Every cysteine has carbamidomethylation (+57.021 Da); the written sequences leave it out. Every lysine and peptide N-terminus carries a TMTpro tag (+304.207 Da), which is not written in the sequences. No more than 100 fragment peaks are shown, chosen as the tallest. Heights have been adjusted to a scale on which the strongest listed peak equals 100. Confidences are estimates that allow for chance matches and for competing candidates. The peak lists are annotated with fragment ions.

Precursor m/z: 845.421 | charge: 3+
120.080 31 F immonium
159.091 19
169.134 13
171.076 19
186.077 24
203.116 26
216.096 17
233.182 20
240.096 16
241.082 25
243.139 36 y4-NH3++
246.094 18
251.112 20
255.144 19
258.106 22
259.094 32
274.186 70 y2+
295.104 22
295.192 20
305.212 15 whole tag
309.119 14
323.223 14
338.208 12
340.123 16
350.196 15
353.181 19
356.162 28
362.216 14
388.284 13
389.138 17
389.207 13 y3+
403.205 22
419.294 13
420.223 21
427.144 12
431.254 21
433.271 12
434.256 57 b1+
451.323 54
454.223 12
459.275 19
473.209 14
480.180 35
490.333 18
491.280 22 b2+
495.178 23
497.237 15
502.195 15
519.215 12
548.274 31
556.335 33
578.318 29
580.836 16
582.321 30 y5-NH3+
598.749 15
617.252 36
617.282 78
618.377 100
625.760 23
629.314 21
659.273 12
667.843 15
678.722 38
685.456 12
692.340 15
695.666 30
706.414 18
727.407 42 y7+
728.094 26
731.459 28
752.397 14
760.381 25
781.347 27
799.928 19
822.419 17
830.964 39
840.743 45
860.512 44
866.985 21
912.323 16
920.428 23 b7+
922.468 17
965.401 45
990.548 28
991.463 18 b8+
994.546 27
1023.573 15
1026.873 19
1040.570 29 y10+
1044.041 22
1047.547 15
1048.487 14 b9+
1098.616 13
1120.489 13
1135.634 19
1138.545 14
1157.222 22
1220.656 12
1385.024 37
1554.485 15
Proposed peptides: {"EGEAGGDAGQGGGFEALGAPLDVR": 0.90}
Modified residues: only the fixed ones
Molecular formula: C101[13C]7H169N29[15N]2O39
Bond coverage: 9 of 23
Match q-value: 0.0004
Neutral mass: 2533.241 Da

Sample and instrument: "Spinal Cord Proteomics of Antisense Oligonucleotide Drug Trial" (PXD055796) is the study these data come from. The analysed material came from Homo sapiens. Recorded for this sample: run type: fraction series; material: spinal cord tissue; extract: high-pH reversed-phase peptide fraction; fraction: 54. Proteolytic enzyme: trypsin. The fragmentation method was HCD, and the measurements were made on Orbitrap Astral.